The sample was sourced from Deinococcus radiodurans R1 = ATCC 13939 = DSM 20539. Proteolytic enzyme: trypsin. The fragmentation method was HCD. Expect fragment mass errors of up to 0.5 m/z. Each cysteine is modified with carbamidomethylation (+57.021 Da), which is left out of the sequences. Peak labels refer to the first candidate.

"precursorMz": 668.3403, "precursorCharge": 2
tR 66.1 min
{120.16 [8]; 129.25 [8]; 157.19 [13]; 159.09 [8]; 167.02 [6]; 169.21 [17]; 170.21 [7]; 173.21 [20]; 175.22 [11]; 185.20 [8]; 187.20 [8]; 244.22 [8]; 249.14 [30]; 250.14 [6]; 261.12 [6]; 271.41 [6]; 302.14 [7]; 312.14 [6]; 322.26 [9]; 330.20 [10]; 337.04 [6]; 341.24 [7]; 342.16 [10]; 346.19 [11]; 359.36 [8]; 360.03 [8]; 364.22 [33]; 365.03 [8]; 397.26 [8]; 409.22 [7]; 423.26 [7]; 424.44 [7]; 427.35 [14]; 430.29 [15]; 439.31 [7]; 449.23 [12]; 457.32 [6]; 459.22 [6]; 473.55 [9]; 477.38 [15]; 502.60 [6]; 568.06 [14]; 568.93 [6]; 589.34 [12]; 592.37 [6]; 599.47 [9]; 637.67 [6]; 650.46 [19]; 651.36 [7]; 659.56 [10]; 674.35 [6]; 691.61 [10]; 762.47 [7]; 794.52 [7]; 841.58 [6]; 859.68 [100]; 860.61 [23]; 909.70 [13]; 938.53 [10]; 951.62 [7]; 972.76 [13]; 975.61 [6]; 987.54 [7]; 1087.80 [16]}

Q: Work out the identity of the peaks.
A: 157.19 y1-H2O+, 175.22 y1+, 249.14 b2+, 322.26 y2+, 346.19 b3-H2O+, 364.22 b3+, 365.03 b3+ 13C, 430.29 y8++, 449.23 a4+, 459.22 b4-H2O+, 477.38 b4+, 502.60 y4-H2O+, 659.56 precursor-H2O++, 691.61 y6+, 762.47 y7+, 841.58 y8-H2O+, 859.68 y8+, 860.61 y8+ 13C, 972.76 y9+, 1087.80 y10+

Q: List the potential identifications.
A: M[Oxidation]TDLPAGNVVFR
How sure: 99%
Other contenders: -

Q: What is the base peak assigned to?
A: m/z 859.68 = y8+; the last 8 residues (PAGNVVFR), charge 1+.

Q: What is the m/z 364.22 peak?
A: m/z 364.22 represents b3+, namely the first 3 residues (MTD), charge 1+.

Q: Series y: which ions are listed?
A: y1, y2, y6, y7, y8, y9 and y10.